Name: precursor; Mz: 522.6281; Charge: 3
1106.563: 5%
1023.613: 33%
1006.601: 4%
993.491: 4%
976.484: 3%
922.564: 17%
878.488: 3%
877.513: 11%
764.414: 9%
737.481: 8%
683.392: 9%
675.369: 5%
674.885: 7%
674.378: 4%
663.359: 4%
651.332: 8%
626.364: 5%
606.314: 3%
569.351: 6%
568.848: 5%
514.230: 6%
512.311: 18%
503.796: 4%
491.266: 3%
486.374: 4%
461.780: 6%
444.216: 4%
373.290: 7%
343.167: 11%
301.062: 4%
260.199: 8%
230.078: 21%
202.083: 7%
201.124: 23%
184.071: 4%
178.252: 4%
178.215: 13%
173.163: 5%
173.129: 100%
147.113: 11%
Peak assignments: y1 (147.113), y2 (260.199), y3 (373.290), y4 (486.374), y6 (737.481), y8 (922.564), y8++ (461.780), y9 (1023.613), y9++ (512.311), y10++ (568.848), y11++ (626.364), y12++ (683.392), b2 (201.124), y9-NH3++ (503.796), y12-H2O++ (674.378), y12-NH3++ (674.885), a2 (173.129), int ND-CO (202.083), int ND (230.078), int LND (343.167), int NDIT (444.216), y10++ M+1 (569.351)
Peptide candidates:
1. SLNDITGQNHLLIK 99%
PTMs: none | Chemical formula: C68H116N20O22 | Calculated mass: 1564.8573 Da | Explained intensity: 77% | Cleavages seen: 10 of 13 | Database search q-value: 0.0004

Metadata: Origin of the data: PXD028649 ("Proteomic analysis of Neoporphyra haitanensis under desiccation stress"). The biological source of the sample is Pyropia haitanensis. The sample: material: thalli; treatment: hydrated (control). The enzyme used for digestion was trypsin. MS2 spectra: HCD, acquired on Orbitrap Fusion Lumos.